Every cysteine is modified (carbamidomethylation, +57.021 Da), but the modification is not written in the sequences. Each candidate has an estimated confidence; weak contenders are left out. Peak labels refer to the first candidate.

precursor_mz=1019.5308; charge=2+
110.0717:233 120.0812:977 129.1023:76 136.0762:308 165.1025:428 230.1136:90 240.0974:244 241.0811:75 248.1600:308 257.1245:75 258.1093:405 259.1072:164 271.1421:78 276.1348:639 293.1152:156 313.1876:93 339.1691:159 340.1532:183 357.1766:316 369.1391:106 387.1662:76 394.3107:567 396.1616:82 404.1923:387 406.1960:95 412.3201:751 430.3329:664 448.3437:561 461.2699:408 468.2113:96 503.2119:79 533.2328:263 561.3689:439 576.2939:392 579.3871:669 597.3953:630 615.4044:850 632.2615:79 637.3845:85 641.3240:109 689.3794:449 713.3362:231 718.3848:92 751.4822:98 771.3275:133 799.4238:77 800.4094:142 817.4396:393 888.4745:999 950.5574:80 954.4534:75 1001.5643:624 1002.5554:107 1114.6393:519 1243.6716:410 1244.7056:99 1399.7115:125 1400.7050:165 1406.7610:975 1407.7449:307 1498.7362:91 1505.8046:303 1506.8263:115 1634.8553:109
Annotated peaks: 248.16 is y2+ +TK, 461.27 is y4+ +NV, 576.29 is y5+ +D, 689.38 is y6+ +L, 817.44 is y7+ +Q, 888.47 is y8+ +A, 1001.56 is y9+ +L, 1114.64 is y10+ +L, 1243.67 is y11+ +E, 1406.76 is y12+ +Y, 1505.80 is y13+ +V, 1634.86 is y14+ +E, 276.13 is b2+ +FQ, 404.19 is b3+ +Q, 533.23 is b4+ +E, 129.10 is y1-H2O+, 799.42 is y7-H2O+, 800.41 is y7-NH3+, 259.11 is b2-NH3+, 387.17 is b3-NH3+, 230.11 is internal QE-CO, 240.10 is internal QE-H2O, 257.12 is internal QQ, 258.11 is internal QE, 313.19 is internal LAQ, 357.18 is internal QEV, 406.20 is internal YEL, 120.08 is immonium F, 136.08 is immonium Y
Interpretation: FQQEVYELLAQLDNVTK
Probability: 99%
Calculated monoisotopic mass: 2037.0419 Da | Precursor mass error: +2.5 ppm | Cleavages seen: 13 of 16 | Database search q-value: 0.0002 | Observed mass: 2037.047 Da | Order not fixed by the main ion series: F1-Q2, N14-V15, T16-K17

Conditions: Species: Apis mellifera. The proteins were cleaved with trypsin. Which instrument? Q Exactive.